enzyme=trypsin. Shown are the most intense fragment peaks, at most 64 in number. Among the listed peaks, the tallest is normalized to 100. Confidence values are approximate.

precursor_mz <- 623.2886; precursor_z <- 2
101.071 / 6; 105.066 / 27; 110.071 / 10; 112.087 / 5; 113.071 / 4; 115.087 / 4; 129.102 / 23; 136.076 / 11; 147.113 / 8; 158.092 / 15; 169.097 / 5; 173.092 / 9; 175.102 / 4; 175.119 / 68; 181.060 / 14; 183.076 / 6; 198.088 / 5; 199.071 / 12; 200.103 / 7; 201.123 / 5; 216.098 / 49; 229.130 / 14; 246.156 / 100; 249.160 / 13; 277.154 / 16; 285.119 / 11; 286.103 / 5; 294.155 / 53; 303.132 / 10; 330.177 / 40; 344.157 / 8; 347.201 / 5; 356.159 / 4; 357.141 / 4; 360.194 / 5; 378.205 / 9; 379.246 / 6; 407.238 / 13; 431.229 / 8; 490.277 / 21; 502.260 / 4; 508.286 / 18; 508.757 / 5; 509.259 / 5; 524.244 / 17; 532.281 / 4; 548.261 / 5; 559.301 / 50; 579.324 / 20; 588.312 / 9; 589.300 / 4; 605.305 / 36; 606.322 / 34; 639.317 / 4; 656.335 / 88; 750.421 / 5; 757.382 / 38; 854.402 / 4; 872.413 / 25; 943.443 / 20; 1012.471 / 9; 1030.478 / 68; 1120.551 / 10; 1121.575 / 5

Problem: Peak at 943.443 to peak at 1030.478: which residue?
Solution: The gap amounts to 87.035; the matching residue is serine (S) at residue mass 87.032.

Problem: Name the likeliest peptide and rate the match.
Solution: SQSADTPGPTER, confident, 99%

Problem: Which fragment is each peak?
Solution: y6 = 656.335 | y1 = 175.119 | y10 = 1030.478 | b2 = 216.098 | y7 = 757.382 | y8 = 872.413 | y9 = 943.443 | y1-NH3 = 158.092 | b2-NH3 = 199.071 | b3-H2O = 285.119 | b3 = 303.132 | y10-H2O = 1012.471 | Q immonium = 101.071 | b3-NH3 = 286.103 | b2-H2O = 198.088 | R-NH3 immonium = 112.087 | b4-H2O = 356.159 | y4 = 502.260 | b4-NH3 = 357.141 | y8-H2O = 854.402

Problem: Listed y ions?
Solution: y1, y4, y6, y7, y8, y9 and y10.

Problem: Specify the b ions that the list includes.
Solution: b2 and b3.